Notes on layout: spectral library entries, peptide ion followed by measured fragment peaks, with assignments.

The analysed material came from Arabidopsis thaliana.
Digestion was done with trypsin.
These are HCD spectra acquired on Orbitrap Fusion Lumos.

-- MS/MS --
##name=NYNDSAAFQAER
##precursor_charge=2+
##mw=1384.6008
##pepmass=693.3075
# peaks
* (1108.498,100%) y10
* (250.118,93%) a2
* (650.324,57%) y5
* (994.455,52%) y9
* (721.361,50%) y6
* (879.429,43%) y8
* (278.113,37%) b2
* (792.397,35%) y7
* (1126.539,23%)
* (175.118,22%) y1
* (466.056,22%)
* (1125.538,21%)
* (684.833,19%)
* (136.075,19%) imm(Y)
* (639.741,19%)
* (503.256,16%) y4
* (375.197,15%) y3
* (641.818,13%)
* (1091.476,13%) y10-17
* (233.092,12%)
* (926.462,12%)
* (647.813,11%)
* (228.133,11%)
* (129.102,11%)
* (925.460,11%)
* (304.160,10%) y2
* (687.346,9%)
* (1017.075,9%)
* (590.561,9%)
* (1090.494,9%) y10-18
* (262.158,9%)
* (1281.551,8%)
* (691.291,8%)
* (779.109,8%)
* (632.811,8%)
* (224.102,8%)
* (1321.323,8%)
* (210.025,8%)
* (178.053,7%)
* (882.375,7%)
* (1207.665,7%)
* (1265.495,7%)
* (490.028,7%)
* (242.113,7%)
* (300.450,6%)
* (184.009,6%)
* (159.783,6%)
* (127.086,6%)
* (211.989,6%)
* (124.452,5%)
* (143.117,5%)
* (145.034,5%)
* (130.819,5%)
* (126.781,4%)
* (143.091,4%)
* (126.406,4%)
Confidence in the match: 99%